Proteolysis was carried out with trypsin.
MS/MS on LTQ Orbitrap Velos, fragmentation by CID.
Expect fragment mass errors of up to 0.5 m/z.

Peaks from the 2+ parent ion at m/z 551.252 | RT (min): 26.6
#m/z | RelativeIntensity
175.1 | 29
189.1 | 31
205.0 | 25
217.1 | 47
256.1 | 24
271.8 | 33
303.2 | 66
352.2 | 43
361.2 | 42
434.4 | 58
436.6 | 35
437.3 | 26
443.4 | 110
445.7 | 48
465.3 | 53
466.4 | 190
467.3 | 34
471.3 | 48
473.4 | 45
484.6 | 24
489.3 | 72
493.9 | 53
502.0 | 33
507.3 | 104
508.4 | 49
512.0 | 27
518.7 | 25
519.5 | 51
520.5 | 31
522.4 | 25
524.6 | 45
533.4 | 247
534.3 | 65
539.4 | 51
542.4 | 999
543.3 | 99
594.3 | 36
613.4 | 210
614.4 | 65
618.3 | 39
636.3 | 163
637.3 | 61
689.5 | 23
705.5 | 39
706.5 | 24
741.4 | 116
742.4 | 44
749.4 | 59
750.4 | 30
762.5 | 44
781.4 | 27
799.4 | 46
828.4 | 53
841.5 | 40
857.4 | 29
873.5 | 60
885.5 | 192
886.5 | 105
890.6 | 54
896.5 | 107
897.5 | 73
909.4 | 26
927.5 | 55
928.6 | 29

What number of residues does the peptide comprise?
9 residues in total.

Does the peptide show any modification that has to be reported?
No, none.

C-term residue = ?
Arginine (R)

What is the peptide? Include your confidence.
DTGSQFYQR
Confidence: 0.99
Could also be: nothing close

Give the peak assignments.
mz,ion
175.1,y1
303.2,y2
466.4,y3
613.4,y4
741.4,y5
828.4,y6
885.5,y7
443.4,y7(2+)
217.1,b2
361.2,b4
489.3,b5
636.3,b6
799.4,b7
927.5,b8
256.1,b3-18
471.3,b5-18
618.3,b6-18
781.4,b7-18
909.4,b8-18
189.1,a2
542.4,precursor-18(2+)
467.3,y3 isotope
614.4,y4 isotope
637.3,b6 isotope
742.4,y5 isotope
886.5,y7 isotope
928.6,b8 isotope

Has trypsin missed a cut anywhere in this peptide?
No site was missed.

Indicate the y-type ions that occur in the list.
y1, y2, y3, y4, y5, y6 and y7.

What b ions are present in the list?
b2, b4, b5, b6, b7 and b8.

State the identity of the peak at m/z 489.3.
m/z: 489.3 | Ion: b5 | Description: the first 5 residues (DTGSQ), charge 1+